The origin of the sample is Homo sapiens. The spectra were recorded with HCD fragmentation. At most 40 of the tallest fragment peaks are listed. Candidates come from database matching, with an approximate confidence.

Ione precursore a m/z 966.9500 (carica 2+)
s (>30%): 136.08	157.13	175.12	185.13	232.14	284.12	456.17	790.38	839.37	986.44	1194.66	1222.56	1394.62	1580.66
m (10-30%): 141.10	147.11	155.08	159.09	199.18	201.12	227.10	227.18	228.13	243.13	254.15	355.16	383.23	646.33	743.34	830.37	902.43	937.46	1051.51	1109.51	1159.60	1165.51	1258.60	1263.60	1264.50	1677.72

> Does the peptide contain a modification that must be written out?
Negative.

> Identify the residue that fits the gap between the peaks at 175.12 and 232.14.
The difference is 57.02, which corresponds to glycine (G), residue mass 57.02.

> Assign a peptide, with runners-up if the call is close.
* AIAPGEGDGGGGGFGSWLDGR, probability 99%

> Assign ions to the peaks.
155.08 [int(PG)]; 157.13 [a2]; 159.09 [imm(W)]; 175.12 [y1]; 185.13 [b2]; 232.14 [y2]; 284.12 [int(PGE)]; 355.16 [int(APGE)]; 456.17 [int(PGEGD)]; 646.33 [y5]; 790.38 [y7]; 830.37 [y18-H2O++]; 839.37 [y18++]; 937.46 [y8]; 1051.51 [y10]; 1222.56 [y13]; 1394.62 [y15]; 1580.66 [y17]; 1677.72 [y18]